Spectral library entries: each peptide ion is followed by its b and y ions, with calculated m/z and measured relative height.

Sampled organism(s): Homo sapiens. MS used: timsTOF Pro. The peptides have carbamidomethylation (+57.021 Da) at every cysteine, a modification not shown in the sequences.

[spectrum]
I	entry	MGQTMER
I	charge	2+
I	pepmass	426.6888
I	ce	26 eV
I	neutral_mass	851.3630
# M/Z rel_int assignment
304.162 392 y2
418.175 195 b4
435.202 274 y3
536.250 246 y4
664.308 220 y5
721.330 999 y6

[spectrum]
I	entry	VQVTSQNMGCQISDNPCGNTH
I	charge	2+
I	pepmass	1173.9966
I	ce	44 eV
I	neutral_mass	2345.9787
# M/Z rel_int assignment
685.272 623 y6
757.384 715 b7
799.315 752 y7
1001.374 999 y9
1105.476 385 b10
1402.547 623 y12
1548.678 944 b14
1662.721 586 b15

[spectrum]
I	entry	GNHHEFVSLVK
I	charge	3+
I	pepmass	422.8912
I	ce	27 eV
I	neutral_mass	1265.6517
# M/Z rel_int assignment
288.120 768 b5++
309.131 954 b3
359.265 470 y3
446.189 999 b4
446.297 581 y4
454.704 686 b8++
545.366 686 y5
548.301 567 y9++
575.232 634 b5
722.300 544 b6
821.369 760 b7
908.401 477 b8